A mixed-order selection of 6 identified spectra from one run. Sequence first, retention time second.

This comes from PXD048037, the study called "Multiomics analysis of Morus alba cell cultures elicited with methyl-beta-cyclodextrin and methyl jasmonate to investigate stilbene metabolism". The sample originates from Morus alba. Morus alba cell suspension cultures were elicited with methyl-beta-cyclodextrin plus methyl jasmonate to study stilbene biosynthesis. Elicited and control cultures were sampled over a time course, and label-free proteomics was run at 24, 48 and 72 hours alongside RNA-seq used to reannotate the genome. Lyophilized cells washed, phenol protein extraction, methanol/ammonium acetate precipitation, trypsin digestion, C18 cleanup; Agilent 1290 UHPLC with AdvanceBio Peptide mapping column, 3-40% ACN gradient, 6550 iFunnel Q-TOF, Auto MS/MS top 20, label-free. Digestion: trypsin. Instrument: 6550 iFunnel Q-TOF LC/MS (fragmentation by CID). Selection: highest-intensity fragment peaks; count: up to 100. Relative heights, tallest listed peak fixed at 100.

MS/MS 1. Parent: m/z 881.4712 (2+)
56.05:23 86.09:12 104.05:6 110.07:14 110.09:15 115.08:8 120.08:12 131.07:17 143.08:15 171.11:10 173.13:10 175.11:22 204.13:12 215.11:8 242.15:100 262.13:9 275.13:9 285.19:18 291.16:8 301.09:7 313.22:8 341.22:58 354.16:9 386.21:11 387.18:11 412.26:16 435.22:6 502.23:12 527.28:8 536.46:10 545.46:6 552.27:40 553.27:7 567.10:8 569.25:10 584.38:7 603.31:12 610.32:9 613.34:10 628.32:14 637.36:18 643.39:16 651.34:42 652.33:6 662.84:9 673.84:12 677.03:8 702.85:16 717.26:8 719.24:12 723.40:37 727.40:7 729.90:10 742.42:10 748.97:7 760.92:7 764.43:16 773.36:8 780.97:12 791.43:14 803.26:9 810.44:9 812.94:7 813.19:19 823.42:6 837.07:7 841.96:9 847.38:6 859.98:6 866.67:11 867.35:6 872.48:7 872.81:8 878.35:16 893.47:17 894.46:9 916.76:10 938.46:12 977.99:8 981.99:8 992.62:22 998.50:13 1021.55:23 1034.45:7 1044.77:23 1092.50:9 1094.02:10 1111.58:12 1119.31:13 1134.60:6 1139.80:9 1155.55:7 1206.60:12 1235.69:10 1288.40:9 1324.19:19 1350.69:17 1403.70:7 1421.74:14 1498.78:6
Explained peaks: 242.15 -> b2 | 341.22 -> b3 | 651.34 -> y6 | 552.27 -> y5 | 723.40 -> b7-H2O | 1021.55 -> y9 | 1350.69 -> y12 | 893.47 -> y8 | 412.26 -> b4 | 764.43 -> y7 | 702.85 -> y13-NH3++ | 143.08 -> b1 | 1421.74 -> y13 | 628.32 -> b6 | 998.50 -> b9 | 204.13 -> y2 | 1111.58 -> b10 | 86.09 -> imm. L/I | 120.08 -> imm. F | 387.18 -> internal VADT | 171.11 -> internal VA | 610.32 -> b6-H2O | 810.44 -> y15++ | 313.22 -> a3 | 291.16 -> y3 | 527.28 -> b5 | 872.48 -> precursor-H2O++ | 1403.70 -> y13-H2O | 1134.60 -> y10
Peptide call: (carb)-VVVADTLQEIVFNSGK, good
Recorded at 112.1 min

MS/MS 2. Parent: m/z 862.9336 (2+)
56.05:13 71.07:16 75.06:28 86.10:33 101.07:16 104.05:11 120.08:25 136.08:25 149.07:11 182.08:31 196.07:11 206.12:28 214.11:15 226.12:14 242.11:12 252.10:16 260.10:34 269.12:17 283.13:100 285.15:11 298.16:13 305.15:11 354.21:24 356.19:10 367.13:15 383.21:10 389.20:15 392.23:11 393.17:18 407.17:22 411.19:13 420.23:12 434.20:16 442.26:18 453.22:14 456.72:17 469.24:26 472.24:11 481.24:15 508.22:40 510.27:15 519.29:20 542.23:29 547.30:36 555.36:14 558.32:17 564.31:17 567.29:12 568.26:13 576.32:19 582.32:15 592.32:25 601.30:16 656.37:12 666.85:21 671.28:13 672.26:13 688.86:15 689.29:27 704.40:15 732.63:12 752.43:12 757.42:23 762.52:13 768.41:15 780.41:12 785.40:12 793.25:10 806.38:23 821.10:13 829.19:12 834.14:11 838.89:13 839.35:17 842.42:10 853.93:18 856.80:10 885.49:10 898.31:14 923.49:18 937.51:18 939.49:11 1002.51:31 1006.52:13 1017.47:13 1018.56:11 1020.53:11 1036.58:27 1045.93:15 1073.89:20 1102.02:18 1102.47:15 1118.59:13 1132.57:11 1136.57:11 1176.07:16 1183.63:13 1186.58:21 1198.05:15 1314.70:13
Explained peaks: 283.13 -> y2 | 508.22 -> internal FMQT | 86.10 -> imm. L/I | 182.08 -> y1 | 542.23 -> y4 | 689.29 -> y5 | 1036.58 -> b11 | 469.24 -> b5 | 120.08 -> imm. F | 136.08 -> imm. Y | 937.51 -> b10 | 853.93 -> precursor-H2O++ | 393.17 -> y3-H2O | 564.31 -> b6-H2O | 269.12 -> b3 | 252.10 -> b3-NH3 | 582.32 -> b6 | 671.28 -> y5-H2O | 411.19 -> y3 | 1183.63 -> b12 | 1314.70 -> b13 | 752.43 -> b8 | 1018.56 -> b11-H2O | 104.05 -> imm. M | 356.19 -> internal GINA
Peptide call: NGPLSIGINAVFMQTY, firm
Recorded at 95.8 min

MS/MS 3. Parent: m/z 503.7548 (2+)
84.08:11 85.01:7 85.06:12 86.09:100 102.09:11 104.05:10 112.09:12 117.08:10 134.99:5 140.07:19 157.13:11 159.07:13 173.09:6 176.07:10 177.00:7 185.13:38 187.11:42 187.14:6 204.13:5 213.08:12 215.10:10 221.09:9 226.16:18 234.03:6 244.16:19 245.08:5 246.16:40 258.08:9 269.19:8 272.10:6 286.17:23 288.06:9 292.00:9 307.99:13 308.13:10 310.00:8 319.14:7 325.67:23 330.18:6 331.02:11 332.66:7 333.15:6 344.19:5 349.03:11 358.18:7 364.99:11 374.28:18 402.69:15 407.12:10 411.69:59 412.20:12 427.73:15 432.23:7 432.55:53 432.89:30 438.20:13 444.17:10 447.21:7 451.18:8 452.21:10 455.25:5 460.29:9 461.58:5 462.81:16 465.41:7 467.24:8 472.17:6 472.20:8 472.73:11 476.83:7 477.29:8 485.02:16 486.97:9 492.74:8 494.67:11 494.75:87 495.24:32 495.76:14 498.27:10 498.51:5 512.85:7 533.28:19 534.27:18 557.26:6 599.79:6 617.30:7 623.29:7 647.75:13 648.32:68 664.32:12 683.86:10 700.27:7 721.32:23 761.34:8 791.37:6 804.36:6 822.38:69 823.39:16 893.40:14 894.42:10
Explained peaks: 86.09 -> imm. L/I | 494.75 -> precursor-H2O++ | 822.38 -> y8 | 411.69 -> y8++ | 246.16 -> y2 | 185.13 -> b2 | 495.24 -> precursor-NH3++ | 721.32 -> y7 | 402.69 -> y8-H2O++ | 893.40 -> y9 | 438.20 -> y9-H2O++ | 664.32 -> y6 | 112.09 -> imm. R-NH3 | 157.13 -> a2 | 104.05 -> imm. M | 761.34 -> b8 | 332.66 -> y6++ | 447.21 -> y9++ | 432.23 -> y4 | 804.36 -> y8-H2O | 557.26 -> b6-H2O
Peptide call: LATGMTADAR, firm
Recorded at 20.4 min

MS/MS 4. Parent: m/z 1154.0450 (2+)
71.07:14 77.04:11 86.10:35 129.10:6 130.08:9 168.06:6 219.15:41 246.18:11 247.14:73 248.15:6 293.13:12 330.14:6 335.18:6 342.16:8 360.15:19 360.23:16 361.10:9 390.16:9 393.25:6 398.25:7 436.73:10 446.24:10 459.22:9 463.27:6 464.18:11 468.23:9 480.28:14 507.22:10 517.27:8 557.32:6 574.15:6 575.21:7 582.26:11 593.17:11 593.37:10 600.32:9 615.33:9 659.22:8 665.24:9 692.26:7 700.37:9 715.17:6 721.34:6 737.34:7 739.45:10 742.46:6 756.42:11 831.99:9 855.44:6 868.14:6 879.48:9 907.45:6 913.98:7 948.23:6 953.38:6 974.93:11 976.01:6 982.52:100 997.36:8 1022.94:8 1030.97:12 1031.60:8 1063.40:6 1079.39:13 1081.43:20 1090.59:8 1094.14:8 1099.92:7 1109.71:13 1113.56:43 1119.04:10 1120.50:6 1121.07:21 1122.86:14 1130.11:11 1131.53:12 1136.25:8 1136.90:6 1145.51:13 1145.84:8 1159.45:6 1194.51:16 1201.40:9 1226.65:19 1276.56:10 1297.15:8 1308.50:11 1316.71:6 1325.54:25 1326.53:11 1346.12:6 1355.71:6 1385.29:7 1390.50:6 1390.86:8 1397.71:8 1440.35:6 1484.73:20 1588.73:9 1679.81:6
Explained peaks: 982.52 -> y8 | 247.14 -> b2 | 1113.56 -> y9 | 219.15 -> a2 | 86.10 -> imm. L/I | 1325.54 -> b11 | 1484.73 -> y12 | 1081.43 -> b9 | 1226.65 -> y10 | 1194.51 -> b10 | 360.23 -> b3 | 480.28 -> y4 | 1145.51 -> precursor-NH3++ | 1030.97 -> y17++ | 246.18 -> y2 | 756.42 -> y6 | 1308.50 -> b11-NH3 | 593.37 -> y5 | 507.22 -> internal FIMD | 129.10 -> y1-H2O | 1355.71 -> y11 | 393.25 -> y3
Peptide call: VFIMDNCEELMPEYLSFVK, firm
Recorded at 104.4 min

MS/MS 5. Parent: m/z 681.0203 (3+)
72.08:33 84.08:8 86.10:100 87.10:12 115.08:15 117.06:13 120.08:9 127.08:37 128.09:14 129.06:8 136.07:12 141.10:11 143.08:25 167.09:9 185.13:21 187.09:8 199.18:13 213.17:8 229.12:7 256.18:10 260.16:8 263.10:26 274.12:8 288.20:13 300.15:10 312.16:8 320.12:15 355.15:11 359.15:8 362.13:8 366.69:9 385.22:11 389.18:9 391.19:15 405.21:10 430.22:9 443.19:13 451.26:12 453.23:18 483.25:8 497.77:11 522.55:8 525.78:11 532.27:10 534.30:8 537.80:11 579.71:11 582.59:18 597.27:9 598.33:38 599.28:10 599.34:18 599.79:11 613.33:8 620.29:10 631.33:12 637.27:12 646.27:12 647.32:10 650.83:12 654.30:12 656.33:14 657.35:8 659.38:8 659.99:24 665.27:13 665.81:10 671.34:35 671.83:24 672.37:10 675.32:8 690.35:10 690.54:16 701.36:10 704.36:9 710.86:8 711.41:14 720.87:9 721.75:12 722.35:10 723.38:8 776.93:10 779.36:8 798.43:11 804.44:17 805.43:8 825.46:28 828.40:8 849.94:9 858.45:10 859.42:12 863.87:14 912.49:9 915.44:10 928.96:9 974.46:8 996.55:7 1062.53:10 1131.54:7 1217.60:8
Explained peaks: 86.10 -> imm. L/I | 598.33 -> y4 | 72.08 -> imm. V | 825.46 -> y6 | 185.13 -> b2 | 320.12 -> internal DFG | 711.41 -> y5 | 288.20 -> y2 | 859.42 -> b9 | 451.26 -> y3 | 87.10 -> imm. L/I isotope | 136.07 -> imm. Y | 599.79 -> b12-H2O++ | 525.78 -> y8-NH3++ | 722.35 -> b14++ | 647.32 -> y11-NH3++ | 665.81 -> b13++ | 120.08 -> imm. F | 928.96 -> y16++ | 534.30 -> y8++ | 974.46 -> b10 | 710.86 -> y12-H2O++ | 996.55 -> y7
Peptide call: LADFGVQGADAK(carb)NIFYLR, good
Recorded at 82.6 min

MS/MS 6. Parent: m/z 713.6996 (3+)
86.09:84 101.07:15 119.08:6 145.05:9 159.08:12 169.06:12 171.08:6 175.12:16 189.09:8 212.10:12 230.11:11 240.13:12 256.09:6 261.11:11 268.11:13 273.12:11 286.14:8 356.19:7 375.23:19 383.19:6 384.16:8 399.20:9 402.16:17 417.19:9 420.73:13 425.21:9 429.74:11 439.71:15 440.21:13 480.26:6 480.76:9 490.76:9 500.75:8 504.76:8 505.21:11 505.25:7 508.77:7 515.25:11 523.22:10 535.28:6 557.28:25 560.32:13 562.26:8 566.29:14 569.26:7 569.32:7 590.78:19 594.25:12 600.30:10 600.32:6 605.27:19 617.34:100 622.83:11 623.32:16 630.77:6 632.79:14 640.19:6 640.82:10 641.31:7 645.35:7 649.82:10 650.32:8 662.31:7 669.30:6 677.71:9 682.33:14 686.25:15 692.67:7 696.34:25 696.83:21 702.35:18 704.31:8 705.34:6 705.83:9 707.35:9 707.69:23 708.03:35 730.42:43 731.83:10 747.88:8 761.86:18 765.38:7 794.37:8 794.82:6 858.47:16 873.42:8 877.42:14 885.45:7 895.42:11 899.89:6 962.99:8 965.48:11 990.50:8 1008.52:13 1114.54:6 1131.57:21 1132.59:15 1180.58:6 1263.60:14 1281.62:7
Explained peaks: 617.34 -> y6 | 86.09 -> imm. L/I | 730.42 -> y7 | 708.03 -> precursor-NH3+++ | 557.28 -> y11-H2O++ | 696.34 -> b14-H2O++ | 707.69 -> precursor-H2O+++ | 1131.57 -> y11 | 696.83 -> b14-NH3++ | 590.78 -> b12++ | 375.23 -> y3 | 761.86 -> b15++ | 402.16 -> internal N(deam)GTQ | 175.12 -> y1 | 858.47 -> y8 | 439.71 -> b9-NH3++ | 101.07 -> imm. Q | 566.29 -> y11++ | 632.79 -> b13-NH3++ | 1263.60 -> b13-H2O | 877.42 -> b9-H2O | 560.32 -> y5 | 420.73 -> y8-H2O++ | 1008.52 -> b10 | 212.10 -> internal TQ-H2O | 594.25 -> b6 | 169.06 -> b2-NH3 | 429.74 -> y8++ | 622.83 -> y12++ | 895.42 -> b9 | 505.21 -> b5-H2O | 230.11 -> internal TQ | 600.30 -> y6-NH3 | 523.22 -> b5 | 707.35 -> b7 | 504.76 -> b10++ | 990.50 -> b10-H2O | 794.37 -> b8 | 1281.62 -> b13 | 508.77 -> y10++ | 641.31 -> b13++ | 356.19 -> internal QLGG | 1180.58 -> b12 | 705.34 -> b14++ | 1114.54 -> y11-NH3 | 480.26 -> y9++
Peptide call: ANAEHALSTLN(deam)GTQLGGQSIR, good
Recorded at 48.0 min